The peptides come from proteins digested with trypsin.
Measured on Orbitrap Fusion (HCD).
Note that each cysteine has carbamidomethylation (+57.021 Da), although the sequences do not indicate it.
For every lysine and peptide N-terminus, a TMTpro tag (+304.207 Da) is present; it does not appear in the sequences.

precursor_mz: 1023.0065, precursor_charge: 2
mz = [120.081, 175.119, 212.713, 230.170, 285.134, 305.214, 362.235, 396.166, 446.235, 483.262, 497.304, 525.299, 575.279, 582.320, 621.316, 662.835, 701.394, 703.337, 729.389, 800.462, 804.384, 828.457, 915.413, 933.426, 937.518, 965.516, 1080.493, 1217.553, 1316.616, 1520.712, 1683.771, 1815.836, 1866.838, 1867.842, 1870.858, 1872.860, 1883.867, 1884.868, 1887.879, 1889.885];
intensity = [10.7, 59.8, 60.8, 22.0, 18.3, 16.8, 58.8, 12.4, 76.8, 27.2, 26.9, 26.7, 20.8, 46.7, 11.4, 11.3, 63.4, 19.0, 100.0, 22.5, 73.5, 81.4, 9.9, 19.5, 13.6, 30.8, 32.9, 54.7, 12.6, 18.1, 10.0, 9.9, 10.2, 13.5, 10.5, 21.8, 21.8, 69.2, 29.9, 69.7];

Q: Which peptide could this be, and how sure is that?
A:
  GYGFVHFETQEAAER (prob. 0.99)

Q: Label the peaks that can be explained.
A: 120.08 imm F; 175.12 y1; 285.13 int(HF); 305.21 cleaved tag; 362.24 b1; 446.24 y4; 497.30 a2; 525.30 b2; 575.28 y5; 582.32 b3; 621.32 b8 2+; 662.84 b9-H2O 2+; 701.39 a4; 703.34 y6; 729.39 b4; 800.46 a5; 804.38 y7; 828.46 b5; 915.41 y8-H2O; 933.43 y8; 937.52 a6; 965.52 b6; 1080.49 y9; 1217.55 y10; 1316.62 y11; 1520.71 y13; 1683.77 y14

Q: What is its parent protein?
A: Polyadenylate-binding protein 1 (Pabpc1, Q9EPH8), residues 139 to 153.

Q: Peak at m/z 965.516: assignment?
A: It is b6 at m/z 965.516: the first 6 residues (GYGFVH), charge 1+.

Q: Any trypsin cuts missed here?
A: There are none.

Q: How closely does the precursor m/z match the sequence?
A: The calculated m/z equals 1023.0060; accordingly, the error equals +0.5 ppm.